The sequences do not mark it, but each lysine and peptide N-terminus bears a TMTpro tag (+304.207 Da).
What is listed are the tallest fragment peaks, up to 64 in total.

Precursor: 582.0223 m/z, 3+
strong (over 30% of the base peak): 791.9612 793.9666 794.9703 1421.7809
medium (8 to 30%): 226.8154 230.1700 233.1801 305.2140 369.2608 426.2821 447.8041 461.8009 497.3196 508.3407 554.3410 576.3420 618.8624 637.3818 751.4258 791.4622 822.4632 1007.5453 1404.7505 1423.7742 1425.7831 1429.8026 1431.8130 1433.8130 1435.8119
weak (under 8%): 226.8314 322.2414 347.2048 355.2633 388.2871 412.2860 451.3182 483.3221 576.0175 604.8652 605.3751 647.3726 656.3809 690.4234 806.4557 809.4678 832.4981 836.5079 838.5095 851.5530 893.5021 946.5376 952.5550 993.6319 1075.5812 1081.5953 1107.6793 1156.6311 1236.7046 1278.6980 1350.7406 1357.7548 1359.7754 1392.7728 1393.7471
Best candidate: KNAANEGK
Match probability: 99%
Mods: only the fixed ones
Chemical formula: C57[13C]21H133N15[15N]6O22
Calculated mass: 1743.0461 Da
Precursor mass error: -0.6 ppm
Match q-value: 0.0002
Taxon: Bdellovibrio bacteriovorus
Measured neutral mass: 1743.045 Da
Order not shown by the fragments: none
Ion assignments:
ion	m/z
cleaved tag	305.2140
b1^2	369.2608
b2^2	426.2821
y1	451.3182
b3^2	461.8009
b4^2	497.3196
y2	508.3407
b5^2	554.3410
p-H2O^3	576.0175
p-NH3^3	576.3420
b6^2	618.8624
y3	637.3818
b7^2	647.3726
y4	751.4258
y5	822.4632
b2	851.5530
y6	893.5021
b4	993.6319
y7	1007.5453
b5	1107.6793

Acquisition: Organism of origin: Bdellovibrio bacteriovorus HD100. Experimental condition: strain: HD100 and K-12 MG1655; material: cell pellet; genotype: wild type; medium: Ca/HEPES buffer. Peptides were produced with trypsin as the protease. Acquisition was done on Orbitrap Fusion Lumos.